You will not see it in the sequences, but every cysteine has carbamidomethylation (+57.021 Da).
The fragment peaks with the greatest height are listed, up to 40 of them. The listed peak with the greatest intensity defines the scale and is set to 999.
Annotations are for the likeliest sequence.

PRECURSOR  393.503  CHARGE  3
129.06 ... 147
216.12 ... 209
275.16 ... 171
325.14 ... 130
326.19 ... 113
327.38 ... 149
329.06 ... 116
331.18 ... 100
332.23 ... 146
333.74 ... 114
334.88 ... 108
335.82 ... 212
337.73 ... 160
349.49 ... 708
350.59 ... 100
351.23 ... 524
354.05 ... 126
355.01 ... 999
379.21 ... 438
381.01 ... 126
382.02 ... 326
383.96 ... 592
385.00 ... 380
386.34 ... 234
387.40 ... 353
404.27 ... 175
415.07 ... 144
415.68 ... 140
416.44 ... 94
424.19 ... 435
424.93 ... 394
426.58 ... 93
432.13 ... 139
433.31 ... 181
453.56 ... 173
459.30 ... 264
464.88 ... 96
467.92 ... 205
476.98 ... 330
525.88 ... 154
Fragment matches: y3 (349.49), b4 (379.21), b7++ (387.40), b8++ (415.68), y3-H2O (331.18), b9++ or y5-H2O (459.30), y3 M+1 (350.59)
Possible sequences:
  SSGFS[Phospho]RAGSSR - uncertain, 40%
  S[Phospho]SGFSRAGSSR - outside chance, 20%
  SS[Phospho]GFSRAGSSR - outside chance, 20%
  SSGFSRAGSS[Phospho]R - outside chance, 10%

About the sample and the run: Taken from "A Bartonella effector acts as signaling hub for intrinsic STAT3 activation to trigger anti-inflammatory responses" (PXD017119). Material from Mus musculus was analysed. Instrument used: LTQ Orbitrap Elite. Fragment masses are of low resolution, good to about 0.5 m/z.